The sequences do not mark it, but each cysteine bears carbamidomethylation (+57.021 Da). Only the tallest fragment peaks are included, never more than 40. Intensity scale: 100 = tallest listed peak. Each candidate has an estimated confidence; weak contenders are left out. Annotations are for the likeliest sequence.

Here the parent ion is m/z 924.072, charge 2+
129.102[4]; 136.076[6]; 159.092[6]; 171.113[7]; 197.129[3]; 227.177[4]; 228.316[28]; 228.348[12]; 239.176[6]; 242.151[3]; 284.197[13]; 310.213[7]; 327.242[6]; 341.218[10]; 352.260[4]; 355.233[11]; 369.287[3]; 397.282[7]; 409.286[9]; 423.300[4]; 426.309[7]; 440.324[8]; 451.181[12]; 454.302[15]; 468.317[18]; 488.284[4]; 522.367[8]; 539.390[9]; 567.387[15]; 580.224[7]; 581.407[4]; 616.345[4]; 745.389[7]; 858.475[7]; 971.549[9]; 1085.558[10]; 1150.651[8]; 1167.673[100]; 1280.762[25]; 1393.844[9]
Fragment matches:
  129.10 y1-H2O
  171.11 b2
  197.13 PV internal
  227.18 LL internal
  242.15 ALG internal
  284.20 b3
  310.21 LPV internal
  341.22 b4
  355.23 ALGL internal
  397.28 LGLL internal
  423.30 LLPV internal
  426.31 a5
  454.30 b5
  488.28 y4
  539.39 a6
  567.39 b6
  616.35 y5
  745.39 y6
  858.48 y7
  971.55 y8
  1150.65 y10-NH3
  1167.67 y10
  1280.76 y11
  1393.84 y12
What it could be:
- VALGLLLPVIIEQNNLK: high, 99%
Formula: C86H151N21O23 | Explained intensity: 66% | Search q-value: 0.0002 | Protein match: Trigger factor (tig, A0AAX2J214) | Position in protein: 344-360 | Organism: Kingella kingae | Observed mass: 1846.129 Da | Stretches of unproven order: V1-A2, P8-V9, N14-K17

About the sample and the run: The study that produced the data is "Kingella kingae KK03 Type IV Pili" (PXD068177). Sampled organism(s): Kingella kingae PYKK081. Protein cleavage by trypsin. The mass spectrometer used for acquisition was Orbitrap Exploris 480.